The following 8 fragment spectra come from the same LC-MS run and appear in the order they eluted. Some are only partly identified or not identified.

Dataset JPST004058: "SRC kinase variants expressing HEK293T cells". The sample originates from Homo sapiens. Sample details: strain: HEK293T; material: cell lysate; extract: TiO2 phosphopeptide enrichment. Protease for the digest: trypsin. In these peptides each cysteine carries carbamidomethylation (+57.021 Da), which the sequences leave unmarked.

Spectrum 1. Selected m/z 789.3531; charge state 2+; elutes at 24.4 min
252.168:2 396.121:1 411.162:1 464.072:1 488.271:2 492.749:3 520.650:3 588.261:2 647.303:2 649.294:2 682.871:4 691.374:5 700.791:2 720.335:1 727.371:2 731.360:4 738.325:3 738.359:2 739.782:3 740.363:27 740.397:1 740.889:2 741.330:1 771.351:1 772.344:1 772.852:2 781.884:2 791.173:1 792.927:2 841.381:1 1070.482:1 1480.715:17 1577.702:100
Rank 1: not identified

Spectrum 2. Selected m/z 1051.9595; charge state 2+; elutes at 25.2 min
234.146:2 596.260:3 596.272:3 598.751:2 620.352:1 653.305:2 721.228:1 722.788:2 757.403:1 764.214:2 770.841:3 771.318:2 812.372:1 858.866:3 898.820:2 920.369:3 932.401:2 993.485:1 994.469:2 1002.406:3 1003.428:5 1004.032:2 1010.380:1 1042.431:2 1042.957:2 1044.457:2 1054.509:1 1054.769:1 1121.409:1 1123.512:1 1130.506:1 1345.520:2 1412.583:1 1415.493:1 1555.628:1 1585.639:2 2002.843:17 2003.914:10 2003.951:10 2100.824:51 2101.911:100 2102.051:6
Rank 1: not identified

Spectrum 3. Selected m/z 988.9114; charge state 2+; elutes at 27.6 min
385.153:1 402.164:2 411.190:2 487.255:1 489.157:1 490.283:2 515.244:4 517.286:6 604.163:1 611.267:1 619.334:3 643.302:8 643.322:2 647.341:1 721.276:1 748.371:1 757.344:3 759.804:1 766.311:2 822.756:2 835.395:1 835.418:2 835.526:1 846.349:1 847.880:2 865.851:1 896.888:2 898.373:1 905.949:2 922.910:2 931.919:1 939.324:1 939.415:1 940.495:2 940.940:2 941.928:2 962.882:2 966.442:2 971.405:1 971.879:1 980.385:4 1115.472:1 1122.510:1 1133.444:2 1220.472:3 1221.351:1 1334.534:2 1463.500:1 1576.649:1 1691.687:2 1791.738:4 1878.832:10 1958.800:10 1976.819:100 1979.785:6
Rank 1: NATDLQNSS(ph)MSEEELTK (confidence 90%) / NATDLQNS(ph)SMSEEELTK (confidence 10%)
These differ only in where the modification sits.
Organism: Homo sapiens
Order not fixed by the main ion series: N1-A2, T3-D4, E14-K17
Fragment assignments, assuming the first:
| m/z | ion |
|---|---|
| 490.283 | y4 |
| 619.334 | y5 |
| 748.371 | y6 |
| 835.395 | y7 |
| 966.442 | y8 |
| 1133.444 | y9 |
| 1220.472 | y10 |
| 1334.534 | y11 |
| 1791.738 | y15 |
| 402.164 | b4 |
| 515.244 | b5 |
| 643.302 | b6 |
| 757.344 | b7 |
| 1122.510 | y10-H3PO4 |
| 980.385 | precursor-NH3^2 |
| 1976.819 | precursor |

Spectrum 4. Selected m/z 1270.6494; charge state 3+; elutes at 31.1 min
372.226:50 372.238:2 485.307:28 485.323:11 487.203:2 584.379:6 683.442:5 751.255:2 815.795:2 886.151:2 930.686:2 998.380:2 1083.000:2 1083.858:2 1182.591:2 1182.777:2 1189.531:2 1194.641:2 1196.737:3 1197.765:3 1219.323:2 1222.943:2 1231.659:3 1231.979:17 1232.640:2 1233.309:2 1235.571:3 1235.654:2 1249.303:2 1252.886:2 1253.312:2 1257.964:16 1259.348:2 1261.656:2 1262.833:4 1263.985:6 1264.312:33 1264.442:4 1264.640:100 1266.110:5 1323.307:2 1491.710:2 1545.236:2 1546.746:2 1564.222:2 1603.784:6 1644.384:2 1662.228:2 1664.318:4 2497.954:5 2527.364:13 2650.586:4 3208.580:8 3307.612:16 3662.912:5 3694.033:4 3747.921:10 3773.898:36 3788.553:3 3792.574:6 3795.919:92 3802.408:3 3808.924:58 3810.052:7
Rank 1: unassigned

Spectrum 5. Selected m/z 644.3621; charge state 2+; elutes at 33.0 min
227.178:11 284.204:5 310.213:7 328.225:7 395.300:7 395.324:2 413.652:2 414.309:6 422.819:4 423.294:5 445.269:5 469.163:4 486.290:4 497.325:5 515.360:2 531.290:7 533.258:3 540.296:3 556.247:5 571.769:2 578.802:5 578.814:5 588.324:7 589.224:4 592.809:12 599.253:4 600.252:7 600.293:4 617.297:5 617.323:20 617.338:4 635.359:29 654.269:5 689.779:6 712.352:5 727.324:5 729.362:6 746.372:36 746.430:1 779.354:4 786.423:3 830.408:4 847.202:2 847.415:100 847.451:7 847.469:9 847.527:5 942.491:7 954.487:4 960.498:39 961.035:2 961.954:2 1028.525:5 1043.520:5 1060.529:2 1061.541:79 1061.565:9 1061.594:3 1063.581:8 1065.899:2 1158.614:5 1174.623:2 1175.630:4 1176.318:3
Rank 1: LLTLTQSAQGQK (confidence 15%) / LLTTLQSAQGQK (confidence 10%) / another sequence or form (confidence 75%)
The peaks leave doubt about the order of one residue pair.
Fragment assignments, assuming the first:
| m/z | ion |
|---|---|
| 531.290 | y5 |
| 746.372 | y7 |
| 847.415 | y8 |
| 960.498 | y9 |
| 1061.565 | y10 |
| 1174.623 | y11 |
| 227.178 | b2 |
| 328.225 | b3 |
| 729.362 | y7-NH3 |
| 830.408 | y8-NH3 |
| 942.491 | y9-H2O |
| 578.814 | y11-H2O^2 |
| 310.213 | b3-H2O |
| 423.294 | b4-H2O |
| 635.359 | precursor-H2O^2 |

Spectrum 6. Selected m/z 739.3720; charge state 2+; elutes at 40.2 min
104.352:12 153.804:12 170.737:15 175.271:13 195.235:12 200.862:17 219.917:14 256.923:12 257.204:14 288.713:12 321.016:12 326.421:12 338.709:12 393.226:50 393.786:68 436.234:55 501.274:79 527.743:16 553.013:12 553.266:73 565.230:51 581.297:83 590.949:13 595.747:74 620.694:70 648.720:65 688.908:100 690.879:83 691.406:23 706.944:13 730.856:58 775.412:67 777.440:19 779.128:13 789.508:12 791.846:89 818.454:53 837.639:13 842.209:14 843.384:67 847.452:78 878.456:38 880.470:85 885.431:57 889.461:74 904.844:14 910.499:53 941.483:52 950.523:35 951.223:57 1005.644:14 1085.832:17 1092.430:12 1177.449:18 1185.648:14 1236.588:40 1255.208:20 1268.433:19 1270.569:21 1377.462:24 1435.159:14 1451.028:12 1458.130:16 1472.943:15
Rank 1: LENDGATALAEAFR (confidence 40%) / another sequence or form (confidence 60%)
Fragment assignments:
| m/z | ion |
|---|---|
| 393.226 | y3 |
| 777.440 | y7 |
| 878.456 | y8 |
| 885.431 | b9 |
| 730.856 | precursor-NH3^2 |

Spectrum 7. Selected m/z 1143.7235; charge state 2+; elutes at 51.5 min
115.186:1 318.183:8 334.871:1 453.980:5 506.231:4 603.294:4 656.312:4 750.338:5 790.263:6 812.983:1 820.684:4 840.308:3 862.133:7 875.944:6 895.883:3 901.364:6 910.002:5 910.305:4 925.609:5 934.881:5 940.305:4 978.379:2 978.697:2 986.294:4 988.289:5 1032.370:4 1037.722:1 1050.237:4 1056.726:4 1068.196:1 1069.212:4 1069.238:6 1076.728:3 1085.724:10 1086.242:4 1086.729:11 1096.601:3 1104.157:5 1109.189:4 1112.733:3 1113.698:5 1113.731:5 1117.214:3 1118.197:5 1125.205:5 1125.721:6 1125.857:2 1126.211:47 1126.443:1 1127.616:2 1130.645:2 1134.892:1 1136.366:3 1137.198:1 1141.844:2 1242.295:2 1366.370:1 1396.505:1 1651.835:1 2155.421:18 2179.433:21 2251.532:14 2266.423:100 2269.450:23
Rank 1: MALKSLVLLS(ph)LLVLVLLLVR (confidence 35%) / MALKS(ph)LVLLSLLVLVLLLVR (confidence 5%) / PARRLLLLLTLLLPGLGVSDR (confidence 5%) / another sequence or form (confidence 55%)
Fragment assignments, assuming the first:
| m/z | ion |
|---|---|
| 2155.421 | y19 |
| 1069.212 | y19-H2O^2 |

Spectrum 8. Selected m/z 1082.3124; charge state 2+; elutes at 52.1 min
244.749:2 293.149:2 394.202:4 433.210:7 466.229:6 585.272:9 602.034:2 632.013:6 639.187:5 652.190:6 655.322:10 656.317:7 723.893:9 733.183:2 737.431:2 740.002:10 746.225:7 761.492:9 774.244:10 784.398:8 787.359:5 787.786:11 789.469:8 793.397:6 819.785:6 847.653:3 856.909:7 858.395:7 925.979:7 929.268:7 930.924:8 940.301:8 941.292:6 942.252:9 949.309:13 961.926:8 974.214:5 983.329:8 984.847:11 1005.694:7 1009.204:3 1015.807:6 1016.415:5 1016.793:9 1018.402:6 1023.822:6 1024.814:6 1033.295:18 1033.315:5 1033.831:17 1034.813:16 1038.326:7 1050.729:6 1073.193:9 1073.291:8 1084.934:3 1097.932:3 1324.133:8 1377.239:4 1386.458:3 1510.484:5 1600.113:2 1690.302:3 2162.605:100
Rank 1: no confident match